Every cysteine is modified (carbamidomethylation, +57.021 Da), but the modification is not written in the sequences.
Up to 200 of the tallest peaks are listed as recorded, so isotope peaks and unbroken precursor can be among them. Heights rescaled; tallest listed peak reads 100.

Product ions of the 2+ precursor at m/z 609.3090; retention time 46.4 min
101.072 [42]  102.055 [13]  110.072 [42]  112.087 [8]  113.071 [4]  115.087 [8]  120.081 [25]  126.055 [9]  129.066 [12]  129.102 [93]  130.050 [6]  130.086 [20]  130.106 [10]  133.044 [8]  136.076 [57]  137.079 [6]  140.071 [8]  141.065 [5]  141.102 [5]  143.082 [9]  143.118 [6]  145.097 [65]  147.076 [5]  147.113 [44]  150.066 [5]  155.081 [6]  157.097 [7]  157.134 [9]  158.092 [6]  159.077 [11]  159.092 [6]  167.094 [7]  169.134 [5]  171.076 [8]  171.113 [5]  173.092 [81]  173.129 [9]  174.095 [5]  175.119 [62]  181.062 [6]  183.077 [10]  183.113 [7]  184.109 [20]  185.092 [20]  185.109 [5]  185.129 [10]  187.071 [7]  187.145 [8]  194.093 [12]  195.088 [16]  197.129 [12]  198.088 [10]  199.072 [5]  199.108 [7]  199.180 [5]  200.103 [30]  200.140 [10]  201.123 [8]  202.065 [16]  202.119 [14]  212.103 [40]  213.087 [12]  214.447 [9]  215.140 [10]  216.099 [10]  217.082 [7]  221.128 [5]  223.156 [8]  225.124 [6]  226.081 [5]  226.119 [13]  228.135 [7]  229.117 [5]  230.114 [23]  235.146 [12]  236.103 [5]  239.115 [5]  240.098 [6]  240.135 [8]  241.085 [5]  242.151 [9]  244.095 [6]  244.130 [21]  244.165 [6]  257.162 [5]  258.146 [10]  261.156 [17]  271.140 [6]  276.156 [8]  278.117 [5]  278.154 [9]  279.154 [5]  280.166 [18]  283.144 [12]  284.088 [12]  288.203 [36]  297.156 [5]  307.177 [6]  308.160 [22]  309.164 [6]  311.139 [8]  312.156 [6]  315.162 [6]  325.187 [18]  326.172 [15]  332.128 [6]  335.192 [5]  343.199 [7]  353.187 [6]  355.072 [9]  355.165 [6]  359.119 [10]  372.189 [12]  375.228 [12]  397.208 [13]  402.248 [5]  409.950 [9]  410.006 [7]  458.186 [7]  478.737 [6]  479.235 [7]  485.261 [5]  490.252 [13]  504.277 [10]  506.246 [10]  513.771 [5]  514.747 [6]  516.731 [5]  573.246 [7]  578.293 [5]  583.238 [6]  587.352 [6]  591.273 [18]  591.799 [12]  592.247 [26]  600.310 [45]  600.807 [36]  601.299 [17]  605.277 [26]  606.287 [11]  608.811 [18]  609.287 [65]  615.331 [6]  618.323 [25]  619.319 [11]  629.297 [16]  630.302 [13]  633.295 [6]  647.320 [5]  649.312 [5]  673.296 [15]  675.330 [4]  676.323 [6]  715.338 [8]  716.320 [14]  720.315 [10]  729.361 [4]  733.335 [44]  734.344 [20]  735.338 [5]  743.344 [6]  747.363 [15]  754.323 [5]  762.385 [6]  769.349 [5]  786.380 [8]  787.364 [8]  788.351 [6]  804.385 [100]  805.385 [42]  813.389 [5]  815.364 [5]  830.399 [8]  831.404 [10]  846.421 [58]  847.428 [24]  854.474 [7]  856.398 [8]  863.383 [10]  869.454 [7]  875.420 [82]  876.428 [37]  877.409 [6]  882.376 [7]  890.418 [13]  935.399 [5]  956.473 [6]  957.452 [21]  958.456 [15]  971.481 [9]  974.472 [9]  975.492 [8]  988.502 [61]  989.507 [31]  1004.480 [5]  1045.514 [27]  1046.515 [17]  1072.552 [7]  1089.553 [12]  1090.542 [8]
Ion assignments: Imm-Q at 101.072; Imm-E at 102.055; y1-H2O at 129.102; y1-NH3 at 130.086; y1-H2O isotope at 130.106; a2 at 145.097; y1 at 147.113; b2-H2O at 155.081; b2 at 173.092; b2 isotope at 174.095; b3-H2O at 226.119; b3 at 244.130; y2-H2O at 258.146; internal AAQ at 271.140; y2 at 276.156; b4-NH3 at 355.165; internal QDD at 359.119; b4 at 372.189; y3 at 375.228; internal QDDV at 458.186; y8-H2O++ at 478.737; y8-NH3++ at 479.235; y4 at 490.252; y9-NH3++ at 514.747; y5 at 605.277; y6-NH3 at 716.320; y6 at 733.335; y6 isotope at 734.344; y7 at 846.421; y7 isotope at 847.428; y8-H2O at 956.473; y8-NH3 at 957.452; y8-NH3 isotope at 958.456; y8 at 974.472; y9 at 1045.514; y9 isotope at 1046.515
Matches:
1) TAAQIQDDVEK, probability 0.90
PTMs: none
Calculated mass: 1216.5935 Da
Share of listed intensity explained: 28%
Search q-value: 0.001
Source protein: Caspase family p20 domain-containing protein (DPMN_114976, A0A9D4KM01)
Measured neutral mass: 1216.603 Da

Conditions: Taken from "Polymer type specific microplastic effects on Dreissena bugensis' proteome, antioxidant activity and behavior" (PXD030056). In terms of species, the sample is from Dreissena rostriformis bugensis. Quagga mussels (Dreissena bugensis) were exposed for nine days to microplastic particles of polyamide, polyethylene terephthalate, polystyrene or polylactic acid, or to ground mussel shell as a natural particle control. Behaviour, antioxidant enzyme activity and the digestive gland proteome were compared between exposure groups. Sample details: material: digestive gland. For digestion, trypsin was used. Acquired on Q Exactive HF-X.